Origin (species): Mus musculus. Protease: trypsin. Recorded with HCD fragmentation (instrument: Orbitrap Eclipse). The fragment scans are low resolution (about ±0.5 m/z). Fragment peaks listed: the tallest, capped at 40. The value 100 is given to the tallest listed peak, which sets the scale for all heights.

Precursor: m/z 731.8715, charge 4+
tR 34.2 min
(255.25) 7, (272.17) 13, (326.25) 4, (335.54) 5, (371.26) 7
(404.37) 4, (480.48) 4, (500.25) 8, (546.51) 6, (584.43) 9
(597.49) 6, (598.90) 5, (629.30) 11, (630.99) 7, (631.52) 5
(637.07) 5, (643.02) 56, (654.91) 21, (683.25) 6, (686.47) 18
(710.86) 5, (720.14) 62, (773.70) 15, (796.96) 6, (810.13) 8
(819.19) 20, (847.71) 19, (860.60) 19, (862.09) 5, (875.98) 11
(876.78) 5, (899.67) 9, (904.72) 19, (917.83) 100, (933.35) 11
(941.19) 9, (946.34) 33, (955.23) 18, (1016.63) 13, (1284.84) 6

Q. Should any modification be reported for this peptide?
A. Yes, it has a TMTpro tag on the N-terminus.

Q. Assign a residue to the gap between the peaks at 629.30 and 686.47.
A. The spacing of 57.17 matches glycine (G), whose residue mass is 57.02.

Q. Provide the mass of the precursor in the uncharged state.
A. 2923.457 Da, found by subtracting 1.00728 from the m/z and multiplying the difference by 4.

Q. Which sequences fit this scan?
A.
#1 (tmtpro)-VEHLRDTEPGPTGGGTVGSSGEEVPR: 99%

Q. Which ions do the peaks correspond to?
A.
- y2, 272.17
- y3, 371.26
- y4, 500.25
- y5, 629.30
- y6, 686.47
- y7, 773.70
- y8, 860.60
- y10, 1016.63
- b1, 404.37
- b8, 1284.84
- b8++, 643.02
- b10++, 720.14
- b12++, 819.19
- b13++, 847.71
- b14++, 875.98
- b14+++, 584.43
- b15++, 904.72
- b16++, 955.23
- y2-NH3, 255.25
- y9-H2O, 899.67
- b16-H2O++, 946.34
- b25+++ or y9, 917.83

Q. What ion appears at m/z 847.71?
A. m/z 847.71 is identified as b13++, representing the first 13 residues (VEHLRDTEPGPTG), charge 2+.

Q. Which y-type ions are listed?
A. y2, y3, y4, y5, y6, y7, y8 and y10.

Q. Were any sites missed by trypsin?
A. Yes; the enzyme missed 1, after R5.

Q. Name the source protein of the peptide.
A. Protein MTSS 2 (Mtss2, Q6P9S0), residues 362 to 387.